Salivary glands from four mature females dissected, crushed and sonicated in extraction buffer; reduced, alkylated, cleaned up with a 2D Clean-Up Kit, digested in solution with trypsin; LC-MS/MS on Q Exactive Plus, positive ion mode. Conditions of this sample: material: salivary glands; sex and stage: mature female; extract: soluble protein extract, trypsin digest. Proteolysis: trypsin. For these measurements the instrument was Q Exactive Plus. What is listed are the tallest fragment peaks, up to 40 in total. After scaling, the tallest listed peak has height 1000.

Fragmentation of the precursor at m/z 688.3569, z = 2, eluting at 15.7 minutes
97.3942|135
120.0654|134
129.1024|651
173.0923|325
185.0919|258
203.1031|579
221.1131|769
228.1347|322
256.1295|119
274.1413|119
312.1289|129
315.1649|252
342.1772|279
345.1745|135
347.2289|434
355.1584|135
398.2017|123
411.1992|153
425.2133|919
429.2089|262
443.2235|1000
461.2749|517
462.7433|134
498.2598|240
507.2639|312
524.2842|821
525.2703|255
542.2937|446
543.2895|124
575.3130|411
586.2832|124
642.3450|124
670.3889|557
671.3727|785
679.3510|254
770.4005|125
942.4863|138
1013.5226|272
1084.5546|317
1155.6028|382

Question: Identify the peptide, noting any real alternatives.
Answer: LKEEAAQTAAAATT [secure]

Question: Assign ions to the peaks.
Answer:
m/z 120.0654: y1
m/z 221.1131: y2
m/z 642.3450: b6
m/z 770.4005: b7
m/z 942.4863: b9
m/z 1013.5226: b10
m/z 507.2639: b10++
m/z 1084.5546: b11
m/z 1155.6028: b12
m/z 203.1031: y2-H2O
m/z 274.1413: y3-H2O
m/z 345.1745: y4-H2O
m/z 462.7433: b9-H2O++
m/z 498.2598: b10-H2O++
m/z 679.3510: prec-H2O++
m/z 315.1649: internal TAAA

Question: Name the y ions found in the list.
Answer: y1 and y2.

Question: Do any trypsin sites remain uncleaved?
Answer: 1 (after K2).

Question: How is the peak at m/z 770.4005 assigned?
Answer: m/z 770.4005 is labelled b7, which refers to the first 7 residues (LKEEAAQ), charge 1+.